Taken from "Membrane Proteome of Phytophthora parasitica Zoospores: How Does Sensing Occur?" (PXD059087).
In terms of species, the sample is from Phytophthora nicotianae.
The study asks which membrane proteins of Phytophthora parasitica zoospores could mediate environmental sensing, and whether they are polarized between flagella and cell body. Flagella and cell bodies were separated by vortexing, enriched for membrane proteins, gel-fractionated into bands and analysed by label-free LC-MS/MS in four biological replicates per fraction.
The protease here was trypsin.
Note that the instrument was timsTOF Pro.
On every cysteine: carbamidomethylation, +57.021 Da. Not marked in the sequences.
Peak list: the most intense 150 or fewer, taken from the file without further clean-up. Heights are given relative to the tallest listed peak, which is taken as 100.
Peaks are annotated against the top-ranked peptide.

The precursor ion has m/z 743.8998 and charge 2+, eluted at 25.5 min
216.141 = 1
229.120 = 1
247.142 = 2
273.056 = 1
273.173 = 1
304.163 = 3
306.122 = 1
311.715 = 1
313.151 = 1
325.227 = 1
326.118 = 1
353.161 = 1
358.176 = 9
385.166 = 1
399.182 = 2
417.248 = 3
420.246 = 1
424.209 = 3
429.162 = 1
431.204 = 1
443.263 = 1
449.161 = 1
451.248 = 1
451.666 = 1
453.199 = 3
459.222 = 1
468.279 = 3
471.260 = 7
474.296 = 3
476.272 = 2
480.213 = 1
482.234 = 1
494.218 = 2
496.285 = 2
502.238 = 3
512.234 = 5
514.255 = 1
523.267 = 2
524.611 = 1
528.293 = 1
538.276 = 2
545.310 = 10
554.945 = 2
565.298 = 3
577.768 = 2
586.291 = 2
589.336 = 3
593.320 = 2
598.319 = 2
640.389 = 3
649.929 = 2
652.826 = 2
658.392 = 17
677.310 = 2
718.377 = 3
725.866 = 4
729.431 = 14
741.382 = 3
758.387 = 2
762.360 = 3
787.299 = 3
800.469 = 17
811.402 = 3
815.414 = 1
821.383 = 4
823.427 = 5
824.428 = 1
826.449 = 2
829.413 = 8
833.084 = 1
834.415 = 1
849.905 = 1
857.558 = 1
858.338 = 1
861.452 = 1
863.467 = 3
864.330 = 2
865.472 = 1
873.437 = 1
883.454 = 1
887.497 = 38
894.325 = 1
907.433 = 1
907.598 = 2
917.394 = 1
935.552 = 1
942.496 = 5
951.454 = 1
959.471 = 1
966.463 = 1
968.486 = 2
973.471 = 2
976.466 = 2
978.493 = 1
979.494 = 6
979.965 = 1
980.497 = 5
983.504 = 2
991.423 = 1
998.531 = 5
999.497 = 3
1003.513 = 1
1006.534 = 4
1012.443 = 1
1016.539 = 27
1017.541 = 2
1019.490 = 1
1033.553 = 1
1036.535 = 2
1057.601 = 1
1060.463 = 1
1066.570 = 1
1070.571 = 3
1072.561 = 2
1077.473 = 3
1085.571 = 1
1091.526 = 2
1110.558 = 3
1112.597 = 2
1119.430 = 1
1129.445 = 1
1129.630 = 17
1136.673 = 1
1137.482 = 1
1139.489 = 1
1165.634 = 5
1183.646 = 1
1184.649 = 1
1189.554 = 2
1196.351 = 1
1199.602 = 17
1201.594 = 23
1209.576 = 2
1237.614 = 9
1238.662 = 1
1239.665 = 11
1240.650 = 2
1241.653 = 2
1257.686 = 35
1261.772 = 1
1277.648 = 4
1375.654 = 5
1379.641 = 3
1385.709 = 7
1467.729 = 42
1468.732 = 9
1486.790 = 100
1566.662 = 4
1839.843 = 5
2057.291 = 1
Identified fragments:
* 1486.790 = prec
* 887.497 = y8
* 1257.686 = y11
* 1016.539 = y9
* 658.392 = y5
* 800.469 = y7
* 1129.630 = y10
* 729.431 = y6
* 1239.665 = y11-18
* 545.310 = y4
* 358.176 = b3
* 829.413 = b8
* 471.260 = b4
* 1165.634 = b11-18
* 998.531 = y9-18
* 942.496 = b9
* 304.163 = y2
* 640.389 = y5-18
* 417.248 = y3
* 811.402 = b8-18
* 1112.597 = y10-17
* 1241.653 = y11-17 M+1
* 1017.541 = y9 M+1
* 1240.650 = y11-17
* 1184.649 = b11 M+1
* 1183.646 = b11
* 443.263 = a4
Proposed peptides:
* TQQLESAALQLER 99%
Modifications: none | Molecular formula: C62H107N19O23 | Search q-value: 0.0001 | Order not fixed by the main ion series: T1-Q2, E12-R13